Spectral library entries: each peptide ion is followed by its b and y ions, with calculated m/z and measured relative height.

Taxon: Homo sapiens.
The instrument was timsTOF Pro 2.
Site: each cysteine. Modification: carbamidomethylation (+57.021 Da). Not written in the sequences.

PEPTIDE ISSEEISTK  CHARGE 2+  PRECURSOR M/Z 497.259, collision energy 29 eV
880.426	720 = y8
793.394	999 = y7
706.362	519 = y6
577.319	542 = y5
546.241	550 = b5
448.277	612 = y4
335.193	565 = y3
288.155	519 = b3

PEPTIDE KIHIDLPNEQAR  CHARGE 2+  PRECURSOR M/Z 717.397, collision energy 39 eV
1305.691	441 = y11
1192.607	410 = y10
1060.579	503 = b9
1055.548	496 = y9
942.464	596 = y8
827.437	805 = y7
720.440	380 = b6
714.353	999 = y6
617.300	511 = y5
607.356	573 = b5
492.329	349 = b4
379.245	728 = b3
374.215	713 = y3

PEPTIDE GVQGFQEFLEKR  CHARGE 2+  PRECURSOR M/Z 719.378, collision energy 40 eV
1281.659	513 = y10
1263.637	308 = b11
1153.600	500 = y9
1096.579	287 = y8
1006.499	431 = b9
949.510	397 = y7
821.452	568 = y6
746.347	520 = b7
692.409	452 = y5
617.304	999 = b6
545.341	705 = y4
489.246	459 = b5
432.257	315 = y3
342.177	787 = b4
303.214	459 = y2

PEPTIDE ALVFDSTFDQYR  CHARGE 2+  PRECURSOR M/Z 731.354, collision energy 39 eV
1277.580	303 = y10
1178.511	531 = y9
1124.526	42 = b10
1031.443	409 = y8
996.467	148 = b9
916.416	999 = y7
829.384	274 = y6
734.372	316 = b7
728.336	742 = y5
633.324	219 = b6
581.268	443 = y4
546.292	211 = b5
466.241	253 = y3
431.265	245 = b4
338.182	362 = y2
284.197	619 = b3

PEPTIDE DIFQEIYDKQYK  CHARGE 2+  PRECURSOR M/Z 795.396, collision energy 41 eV
1361.674	533 = y10
1280.616	777 = b10
1214.605	500 = y9
1086.547	633 = y8
1024.462	688 = b8
957.504	333 = y7
909.435	566 = b7
844.420	999 = y6
746.372	488 = b6
681.357	566 = y5
633.288	755 = b5
566.330	422 = y4
376.187	500 = b3

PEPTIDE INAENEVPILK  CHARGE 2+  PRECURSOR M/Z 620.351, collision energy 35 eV
1126.610	500 = y10
1093.589	511 = b10
1012.567	999 = y9
941.530	581 = y8
812.488	953 = y7
698.445	604 = y6
569.402	709 = y5
470.334	581 = y4

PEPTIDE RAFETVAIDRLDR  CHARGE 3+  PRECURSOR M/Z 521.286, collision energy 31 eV
1003.521	666 = b9
888.494	763 = b8
787.442	559 = y6
775.410	505 = b7
704.373	483 = b6
703.375	956 = y12(2+)
694.370	838 = b12(2+)
674.358	795 = y5
667.857	902 = y11(2+)
605.304	634 = b5
529.801	881 = y9(2+)
504.257	612 = b4
403.230	999 = y3
280.169	838 = y4(2+)

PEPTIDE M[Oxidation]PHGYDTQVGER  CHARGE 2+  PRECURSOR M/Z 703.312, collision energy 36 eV
1258.581	445 = y11
1161.528	586 = y10
1024.469	467 = y9
967.448	825 = y8
717.266	565 = b6
689.358	206 = y6
460.251	532 = y4
439.176	250 = b4
382.154	869 = b3
245.095	999 = b2

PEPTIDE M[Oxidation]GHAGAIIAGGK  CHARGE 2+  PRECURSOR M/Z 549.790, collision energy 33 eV
952.467	364 = b11
951.537	399 = y11
895.445	289 = b10
894.516	381 = y10
838.424	150 = b9
767.387	531 = b8
757.457	572 = y9
686.420	987 = y8
654.303	560 = b7
629.398	485 = y7
558.361	399 = y6
541.219	381 = b6
470.182	572 = b5
445.277	456 = y5
413.160	710 = b4
342.123	347 = b3
332.193	999 = y4
261.156	399 = y3

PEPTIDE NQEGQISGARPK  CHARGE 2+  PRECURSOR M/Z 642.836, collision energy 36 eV
1042.564	801 = y10
913.521	111 = y9
856.500	999 = y8
728.441	765 = y7
670.315	629 = b6
615.357	752 = y6
557.231	888 = b5
528.325	358 = y5
429.173	703 = b4